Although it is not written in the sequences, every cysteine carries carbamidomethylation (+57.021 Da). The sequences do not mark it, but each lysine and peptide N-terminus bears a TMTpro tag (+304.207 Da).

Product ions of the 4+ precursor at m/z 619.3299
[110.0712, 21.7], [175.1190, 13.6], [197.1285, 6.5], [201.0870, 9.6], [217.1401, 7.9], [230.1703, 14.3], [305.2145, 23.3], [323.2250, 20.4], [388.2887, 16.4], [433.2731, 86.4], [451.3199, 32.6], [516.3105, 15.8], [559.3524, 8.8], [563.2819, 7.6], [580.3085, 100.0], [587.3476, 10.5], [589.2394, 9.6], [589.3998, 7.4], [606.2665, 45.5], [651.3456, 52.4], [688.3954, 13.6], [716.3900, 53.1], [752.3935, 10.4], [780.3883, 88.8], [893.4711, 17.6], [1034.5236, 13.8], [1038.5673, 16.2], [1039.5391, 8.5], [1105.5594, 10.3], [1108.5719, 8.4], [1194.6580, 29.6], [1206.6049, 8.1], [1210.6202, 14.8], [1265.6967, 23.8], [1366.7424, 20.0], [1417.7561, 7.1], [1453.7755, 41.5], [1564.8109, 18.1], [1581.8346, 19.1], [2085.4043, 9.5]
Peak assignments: y1 (175.1190), AE internal (201.0870), cleaved tag (305.2145), b1 (433.2731), b2-CH4SO (516.3105), b2-NH3 (563.2819), b2 (580.3085), b3-CH4SO (587.3476), y5-NH3 (589.2394), GVK internal (589.3998), y5 (606.2665), b3 (651.3456), b4-CH4SO (716.3900), a4 (752.3935), b4 (780.3883), b5 (893.4711), y6 (1038.5673), b7 (1108.5719), y8 (1194.6580), y9 (1265.6967), y10 (1366.7424), y11 (1453.7755), y12-NH3 (1564.8109), y12 (1581.8346)
Matches: {"QM[Oxidation]AEIQSTAGVKPSCSR": "99%"}
PTMs: oxidation on M2
Calculated monoisotopic mass: 2473.2914 Da
Precursor mass error: -0.4 ppm
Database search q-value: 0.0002

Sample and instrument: organism=Rattus norvegicus. Conditions of this sample: material: hippocampus; time: young adult (8 weeks old at start); tmt mix: ethanol gavage and water gavage rats; fraction: 2. Protein cleavage by trypsin. Mass spectrometer used: Q Exactive HF.